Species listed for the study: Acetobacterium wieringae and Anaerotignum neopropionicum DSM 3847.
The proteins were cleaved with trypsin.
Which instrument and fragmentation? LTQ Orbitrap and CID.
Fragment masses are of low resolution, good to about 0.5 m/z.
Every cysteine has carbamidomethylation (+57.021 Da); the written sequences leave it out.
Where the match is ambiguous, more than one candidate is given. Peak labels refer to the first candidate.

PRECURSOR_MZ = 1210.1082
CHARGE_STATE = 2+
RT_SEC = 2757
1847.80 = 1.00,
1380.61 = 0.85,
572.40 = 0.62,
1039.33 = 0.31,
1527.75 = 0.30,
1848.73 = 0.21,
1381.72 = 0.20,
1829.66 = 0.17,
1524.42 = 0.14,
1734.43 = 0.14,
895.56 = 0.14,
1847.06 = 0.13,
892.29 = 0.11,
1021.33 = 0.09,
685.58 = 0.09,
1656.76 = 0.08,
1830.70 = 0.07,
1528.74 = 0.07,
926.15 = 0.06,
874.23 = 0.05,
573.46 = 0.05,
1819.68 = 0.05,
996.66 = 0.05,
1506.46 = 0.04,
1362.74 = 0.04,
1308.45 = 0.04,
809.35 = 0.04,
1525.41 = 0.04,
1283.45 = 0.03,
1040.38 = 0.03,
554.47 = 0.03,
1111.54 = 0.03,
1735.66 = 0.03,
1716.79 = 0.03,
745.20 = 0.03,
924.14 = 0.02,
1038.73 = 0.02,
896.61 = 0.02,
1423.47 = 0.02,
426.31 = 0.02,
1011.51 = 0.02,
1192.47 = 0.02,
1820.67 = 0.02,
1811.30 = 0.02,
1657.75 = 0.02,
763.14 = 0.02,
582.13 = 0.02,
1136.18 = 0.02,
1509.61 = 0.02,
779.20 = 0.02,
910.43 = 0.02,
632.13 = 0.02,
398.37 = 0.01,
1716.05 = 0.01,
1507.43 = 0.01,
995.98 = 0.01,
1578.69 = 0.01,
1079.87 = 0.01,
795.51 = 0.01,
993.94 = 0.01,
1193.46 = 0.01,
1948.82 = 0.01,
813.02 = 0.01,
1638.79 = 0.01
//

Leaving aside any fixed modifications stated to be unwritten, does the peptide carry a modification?
Negative.

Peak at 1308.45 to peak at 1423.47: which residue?
The residue mass of aspartate (D) is 115.03, which matches the gap of 115.02.

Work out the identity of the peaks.
  1847.80 b16
  1380.61 y14
  572.40 y6
  1039.33 b8
  1527.75 y15
  1848.73 b16 M+1
  1381.72 y14 M+1
  1829.66 b16-H2O
  1524.42 b13
  1734.43 b15
  895.56 y9
  892.29 b7
  1021.33 b8-H2O
  685.58 y7
  1656.76 y16
  1830.70 b16-H2O M+1
  1528.74 y15 M+1
  874.23 b7-H2O
  573.46 y6 M+1
  996.66 y10
  1506.46 b13-H2O
  1362.74 y14-H2O
  1308.45 b11
  1525.41 b13 M+1
  1283.45 y13
  1040.38 b8 M+1
  1111.54 y11
  1716.79 b15-H2O
  745.20 b6-H2O
  896.61 y9 M+1
  1423.47 b12
  1011.51 a8
  1657.75 y16 M+1
  1507.43 b13-H2O M+1
  1638.79 y16-H2O

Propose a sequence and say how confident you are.
ELLDEYEFPGDDTPIIPGSALK
Conf.: near certain